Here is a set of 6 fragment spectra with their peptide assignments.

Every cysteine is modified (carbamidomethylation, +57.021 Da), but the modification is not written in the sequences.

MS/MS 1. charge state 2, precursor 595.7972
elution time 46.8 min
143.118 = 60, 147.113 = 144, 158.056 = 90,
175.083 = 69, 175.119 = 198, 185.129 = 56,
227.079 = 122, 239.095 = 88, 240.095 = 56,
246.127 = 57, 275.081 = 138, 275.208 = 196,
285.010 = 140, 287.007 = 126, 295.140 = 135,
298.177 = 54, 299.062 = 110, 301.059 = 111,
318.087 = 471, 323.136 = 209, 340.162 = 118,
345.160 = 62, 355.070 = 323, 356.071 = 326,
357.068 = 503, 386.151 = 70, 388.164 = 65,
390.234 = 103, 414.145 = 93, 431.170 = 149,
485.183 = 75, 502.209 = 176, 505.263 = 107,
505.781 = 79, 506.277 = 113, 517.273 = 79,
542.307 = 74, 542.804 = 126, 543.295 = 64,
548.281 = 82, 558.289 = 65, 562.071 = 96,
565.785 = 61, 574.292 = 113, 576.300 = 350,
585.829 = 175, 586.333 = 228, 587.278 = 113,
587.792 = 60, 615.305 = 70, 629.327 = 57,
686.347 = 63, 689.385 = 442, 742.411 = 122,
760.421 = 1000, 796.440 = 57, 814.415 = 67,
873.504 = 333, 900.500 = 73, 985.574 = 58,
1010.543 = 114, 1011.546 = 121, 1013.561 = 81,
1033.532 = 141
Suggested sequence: (carb)-NCLALADDKK (99%)
Modifications: carbamylation on the N-terminus; Formula: C48H83N15O18S; Precursor error: +3.1 ppm; Explained intensity: 47%; Source protein: Core histone macro-H2A.1 (MACROH2A1, O75367)
Fragment matches: 147.113 (y1), 275.208 (y2), 390.234 (y3), 505.263 (y4), 576.300 (y5), 689.385 (y6), 760.421 (y7), 873.504 (y8), 1033.532 (y9), 517.273 (y9++), 158.056 (b1), 318.087 (b2), 431.170 (b3), 502.209 (b4), 558.289 (y5-H2O), 742.411 (y7-H2O), 301.059 (b2-NH3), 414.145 (b3-NH3), 485.183 (b4-NH3), 587.278 (p-NH3++), 185.129 (int. LA), 345.160 (int. CLA)

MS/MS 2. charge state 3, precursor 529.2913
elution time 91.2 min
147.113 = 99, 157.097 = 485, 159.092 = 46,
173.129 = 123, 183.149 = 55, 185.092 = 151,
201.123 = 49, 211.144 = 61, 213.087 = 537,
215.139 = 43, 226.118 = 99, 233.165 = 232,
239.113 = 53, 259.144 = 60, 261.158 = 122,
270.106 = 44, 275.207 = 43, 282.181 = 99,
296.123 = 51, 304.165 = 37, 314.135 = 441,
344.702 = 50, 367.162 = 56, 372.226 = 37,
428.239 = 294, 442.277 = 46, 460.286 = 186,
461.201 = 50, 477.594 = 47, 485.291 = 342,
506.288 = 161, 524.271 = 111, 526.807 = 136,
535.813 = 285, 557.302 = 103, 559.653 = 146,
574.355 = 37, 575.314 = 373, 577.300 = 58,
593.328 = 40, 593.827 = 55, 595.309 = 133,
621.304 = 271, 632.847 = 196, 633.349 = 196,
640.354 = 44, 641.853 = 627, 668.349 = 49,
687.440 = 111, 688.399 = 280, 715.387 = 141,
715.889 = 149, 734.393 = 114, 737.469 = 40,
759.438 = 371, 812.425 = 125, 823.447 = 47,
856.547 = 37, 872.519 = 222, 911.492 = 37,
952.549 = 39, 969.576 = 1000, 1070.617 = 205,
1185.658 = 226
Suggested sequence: (carb)-LFPDTPLALDANKK (99%)
Modifications: carbamylation on the N-terminus; Formula: C72H116N18O22; Precursor error: +0.6 ppm; Explained intensity: 78%; Source protein: Interleukin enhancer-binding factor 3 (ILF3, Q12906)
Fragment matches: 147.113 (y1), 275.207 (y2), 460.286 (y4), 575.314 (y5), 688.399 (y6), 344.702 (y6++), 759.438 (y7), 872.519 (y8), 969.576 (y9), 485.291 (y9++), 1070.617 (y10), 535.813 (y10++), 1185.658 (y11), 593.328 (y11++), 641.853 (y12++), 428.239 (y12+++), 715.387 (y13++), 157.097 (b1), 304.165 (b2), 372.226 (y3-NH3), 442.277 (y4-H2O), 557.302 (y5-H2O), 952.549 (y9-NH3), 526.807 (y10-H2O++), 632.847 (y12-H2O++), 183.149 (int. PL-CO), 185.092 (int. PD-CO), 211.144 (int. PL), 213.087 (int. PD), 282.181 (int. PLA), 296.123 (int. PDT-H2O), 314.135 (int. PDT), 461.201 (int. FPDT), 524.271 (int. PDTPL), 595.309 (int. PDTPLA), 593.827 (y11++ isotope), 633.349 (y12-H2O++ isotope), 715.889 (y13++ isotope)

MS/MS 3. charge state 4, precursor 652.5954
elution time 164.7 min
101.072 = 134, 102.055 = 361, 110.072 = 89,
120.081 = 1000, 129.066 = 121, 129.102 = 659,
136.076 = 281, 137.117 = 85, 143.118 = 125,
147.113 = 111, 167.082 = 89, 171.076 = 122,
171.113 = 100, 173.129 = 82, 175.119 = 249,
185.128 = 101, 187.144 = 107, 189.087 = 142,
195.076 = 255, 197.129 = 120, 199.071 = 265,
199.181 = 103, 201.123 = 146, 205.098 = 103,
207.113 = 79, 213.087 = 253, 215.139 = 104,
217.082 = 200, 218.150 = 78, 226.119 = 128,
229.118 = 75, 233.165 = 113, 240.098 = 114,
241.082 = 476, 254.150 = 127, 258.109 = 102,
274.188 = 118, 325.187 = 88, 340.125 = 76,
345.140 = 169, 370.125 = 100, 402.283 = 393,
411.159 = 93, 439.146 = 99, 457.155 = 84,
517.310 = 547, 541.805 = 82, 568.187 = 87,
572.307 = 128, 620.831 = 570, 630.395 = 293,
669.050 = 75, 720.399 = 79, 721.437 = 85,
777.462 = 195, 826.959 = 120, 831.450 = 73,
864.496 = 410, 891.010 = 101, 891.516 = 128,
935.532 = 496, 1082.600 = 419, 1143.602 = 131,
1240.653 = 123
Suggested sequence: (pyro)-QEESEQIKTLNNKFASFIDKVR (99%)
Modifications: cyclisation to pyroglutamate on the N-terminus; Formula: C115H183N31O38; Precursor error: +7.1 ppm; Explained intensity: 63%; Source protein: Keratin, type II cytoskeletal 7 (KRT7, P08729)
Fragment matches: 175.119 (y1), 274.188 (y2), 402.283 (y3), 517.310 (y4), 630.395 (y5), 777.462 (y6), 864.496 (y7), 935.532 (y8), 1082.600 (y9), 541.805 (y9++), 826.959 (y14++), 891.010 (y15++), 241.082 (b2), 370.125 (b3), 457.155 (b4), 439.146 (b4-H2O), 568.187 (b5-H2O), 213.087 (a2), 187.144 (int. TL-CO), 189.087 (int. ES-CO), 197.129 (int. TL-H2O), 199.071 (int. ES-H2O), 201.123 (int. ID-CO), 215.139 (int. TL), 217.082 (int. ES), 229.118 (int. ID), 240.098 (int. EQ-H2O), 258.109 (int. EQ), 345.140 (int. SEQ), 101.072 (Imm-Q), 102.055 (Imm-E), 120.081 (Imm-F), 891.516 (y15++ isotope)

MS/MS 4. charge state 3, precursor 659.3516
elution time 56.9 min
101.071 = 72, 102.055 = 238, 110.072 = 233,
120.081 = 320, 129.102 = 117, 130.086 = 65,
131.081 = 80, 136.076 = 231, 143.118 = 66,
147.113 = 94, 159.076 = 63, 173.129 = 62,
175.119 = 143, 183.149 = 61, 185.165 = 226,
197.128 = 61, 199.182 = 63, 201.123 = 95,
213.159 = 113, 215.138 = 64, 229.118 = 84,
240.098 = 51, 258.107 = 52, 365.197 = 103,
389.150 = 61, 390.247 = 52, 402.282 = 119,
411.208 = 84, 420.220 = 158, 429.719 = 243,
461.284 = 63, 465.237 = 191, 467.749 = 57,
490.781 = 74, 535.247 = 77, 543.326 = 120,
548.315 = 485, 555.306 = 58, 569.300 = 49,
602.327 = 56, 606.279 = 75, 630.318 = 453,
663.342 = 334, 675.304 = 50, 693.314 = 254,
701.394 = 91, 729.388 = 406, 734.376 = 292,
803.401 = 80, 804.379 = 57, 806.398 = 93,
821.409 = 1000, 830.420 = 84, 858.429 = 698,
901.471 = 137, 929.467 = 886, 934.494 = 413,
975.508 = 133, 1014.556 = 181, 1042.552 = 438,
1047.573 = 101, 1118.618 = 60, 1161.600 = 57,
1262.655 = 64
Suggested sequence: DRVTSAVEALLSADSASRK (99%)
Modifications: none; Formula: C81H142N26O31; Precursor error: -0.2 ppm; Explained intensity: 71%; Source protein: Ubiquitin carboxyl-terminal hydrolase 5 (USP5, P45974)
Fragment matches: 147.113 (y1), 390.247 (y3), 461.284 (y4), 548.315 (y5), 663.342 (y6), 734.376 (y7), 821.409 (y8), 411.208 (y8++), 934.494 (y9), 467.749 (y9++), 1047.573 (y10), 1118.618 (y11), 630.318 (b6), 729.388 (b7), 365.197 (b7++), 858.429 (b8), 429.719 (b8++), 929.467 (b9), 465.237 (b9++), 1042.552 (b10), 129.102 (y1-H2O), 130.086 (y1-NH3), 803.401 (y8-H2O), 804.379 (y8-NH3), 602.327 (a6), 701.394 (a7), 901.471 (a9), 1014.556 (a10), 131.081 (int. SA-CO), 159.076 (int. SA), 173.129 (int. VT-CO), 201.123 (int. VT), 229.118 (int. VE), 102.055 (Imm-E)

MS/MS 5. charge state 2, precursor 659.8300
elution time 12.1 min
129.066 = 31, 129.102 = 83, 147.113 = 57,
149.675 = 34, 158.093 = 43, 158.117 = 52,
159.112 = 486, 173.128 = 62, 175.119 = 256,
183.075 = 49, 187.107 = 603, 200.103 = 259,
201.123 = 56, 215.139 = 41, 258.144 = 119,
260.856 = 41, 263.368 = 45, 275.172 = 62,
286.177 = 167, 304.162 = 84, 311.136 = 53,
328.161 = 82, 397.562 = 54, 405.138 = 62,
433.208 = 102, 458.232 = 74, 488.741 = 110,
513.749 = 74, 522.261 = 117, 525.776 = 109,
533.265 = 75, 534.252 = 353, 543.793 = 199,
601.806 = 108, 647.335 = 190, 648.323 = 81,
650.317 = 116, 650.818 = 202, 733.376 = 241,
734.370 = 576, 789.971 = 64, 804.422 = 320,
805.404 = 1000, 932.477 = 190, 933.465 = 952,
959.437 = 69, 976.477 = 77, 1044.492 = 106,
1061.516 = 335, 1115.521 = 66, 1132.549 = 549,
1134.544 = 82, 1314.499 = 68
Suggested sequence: SVAQQASLTEQ(deam)R (90%)
Modifications: deamidation on Q11; Formula: C53H91N17O22; Precursor error: -5.3 ppm; Explained intensity: 71%; Source protein: Rap1 GTPase-GDP dissociation stimulator 1 (RAP1GDS1, P52306)
Fragment matches: 175.119 (y1), 304.162 (y2), 433.208 (y3), 534.252 (y4), 647.335 (y5), 734.370 (y6), 805.404 (y7), 933.465 (y8), 1061.516 (y9), 1132.549 (y10), 187.107 (b2), 258.144 (b3), 158.093 (y1-NH3), 458.232 (y8-H2O++), 1044.492 (y9-NH3), 522.261 (y9-H2O++), 1115.521 (y10-NH3), 159.112 (a2), 650.818 (p-H2O++), 173.128 (int. SL-CO), 200.103 (int. AQ), 201.123 (int. SL), 215.139 (int. LT), 328.161 (int. AQQ)

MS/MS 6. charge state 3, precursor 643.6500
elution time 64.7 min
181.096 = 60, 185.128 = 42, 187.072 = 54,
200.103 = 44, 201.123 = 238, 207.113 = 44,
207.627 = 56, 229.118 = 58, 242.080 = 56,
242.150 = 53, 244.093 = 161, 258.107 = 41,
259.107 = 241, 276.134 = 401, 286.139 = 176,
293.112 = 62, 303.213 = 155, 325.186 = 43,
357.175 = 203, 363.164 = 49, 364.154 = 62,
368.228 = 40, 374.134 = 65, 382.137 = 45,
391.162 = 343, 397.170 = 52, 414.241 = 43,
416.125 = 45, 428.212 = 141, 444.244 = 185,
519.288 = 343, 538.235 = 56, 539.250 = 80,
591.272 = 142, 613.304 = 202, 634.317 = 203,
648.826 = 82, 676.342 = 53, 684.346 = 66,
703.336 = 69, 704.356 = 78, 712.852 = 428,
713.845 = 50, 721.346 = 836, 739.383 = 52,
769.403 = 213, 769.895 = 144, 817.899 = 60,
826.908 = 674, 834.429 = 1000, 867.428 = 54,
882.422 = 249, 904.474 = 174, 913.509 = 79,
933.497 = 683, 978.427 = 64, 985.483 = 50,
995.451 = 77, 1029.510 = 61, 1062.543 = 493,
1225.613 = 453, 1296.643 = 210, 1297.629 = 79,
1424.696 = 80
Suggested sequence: FQDLGAAYEVLSDSEKR isolated at M+1 (90%)
Modifications: none; Formula: C84H130N22O30; Explained intensity: 81%; Source protein: DnaJ homolog subfamily B member 11 (DNAJB11, Q9UBS4)
Fragment matches: 303.213 (y2), 519.288 (y4), 634.317 (y5), 721.346 (y6), 834.429 (y7), 933.497 (y8), 1062.543 (y9), 1225.613 (y10), 613.304 (y10++), 1296.643 (y11), 648.826 (y11++), 684.346 (y12++), 1424.696 (y13), 712.852 (y13++), 769.403 (y14++), 826.908 (y15++), 276.134 (b2), 391.162 (b3), 703.336 (b7), 995.451 (b9), 414.241 (y3-H2O), 207.627 (y3-H2O++), 817.899 (y15-H2O++), 882.422 (y16-NH3++), 259.107 (b2-NH3), 374.134 (b3-NH3), 978.427 (b9-NH3), 363.164 (a3), 200.103 (int. GAA), 201.123 (int. LS), 229.118 (int. DL), 242.150 (int. LGA), 244.093 (int. QD), 286.139 (int. DLG), 293.112 (int. YE), 357.175 (int. QDL)

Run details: The biological source of the sample is Homo sapiens. Enzymatic digestion was performed using trypsin. Fragment ions were generated by HCD.